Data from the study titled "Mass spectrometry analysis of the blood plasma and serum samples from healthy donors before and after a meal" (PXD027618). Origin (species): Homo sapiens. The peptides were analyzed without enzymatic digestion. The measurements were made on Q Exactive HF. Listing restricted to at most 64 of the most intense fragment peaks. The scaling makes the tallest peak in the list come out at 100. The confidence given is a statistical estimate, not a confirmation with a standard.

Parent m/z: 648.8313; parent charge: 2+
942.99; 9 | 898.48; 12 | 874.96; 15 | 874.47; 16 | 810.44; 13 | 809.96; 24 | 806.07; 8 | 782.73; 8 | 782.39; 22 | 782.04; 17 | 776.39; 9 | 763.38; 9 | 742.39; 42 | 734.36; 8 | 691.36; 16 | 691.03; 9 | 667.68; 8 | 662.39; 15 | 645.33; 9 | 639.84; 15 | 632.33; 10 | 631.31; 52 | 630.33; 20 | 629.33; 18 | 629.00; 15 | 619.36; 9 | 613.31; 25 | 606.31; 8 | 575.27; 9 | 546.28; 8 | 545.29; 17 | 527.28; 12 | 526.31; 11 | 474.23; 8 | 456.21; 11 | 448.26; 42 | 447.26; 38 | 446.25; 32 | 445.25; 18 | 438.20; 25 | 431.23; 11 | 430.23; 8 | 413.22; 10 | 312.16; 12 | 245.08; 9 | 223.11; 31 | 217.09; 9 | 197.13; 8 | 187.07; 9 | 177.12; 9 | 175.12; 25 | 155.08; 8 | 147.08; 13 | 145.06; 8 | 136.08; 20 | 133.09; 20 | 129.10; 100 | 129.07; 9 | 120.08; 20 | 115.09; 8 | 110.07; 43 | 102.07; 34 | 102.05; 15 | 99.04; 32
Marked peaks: 413.22 = y3, 526.31 = y4, 742.39 = y6, 898.48 = y8, 312.16 = b3, 456.21 = b5, 438.20 = b5-H2O, 197.13 = a2, 639.84 = precursor-H2O 2+, 110.07 = imm(H)
Best candidate: [-17.0265]-QLSSGVSEIRHT
P(correct): 0.99
Other contenders: -
PTMs: cyclisation to pyroglutamate on the N-terminus | Elemental formula: C54H89N17O20 | Calculated mass: 1295.6470 Da | Matched intensity: 17% | Backbone bonds with an ion: 6 of 11 | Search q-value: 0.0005 | Order not fixed by the main ion series: Q1-S3, S7-E8, R10-T12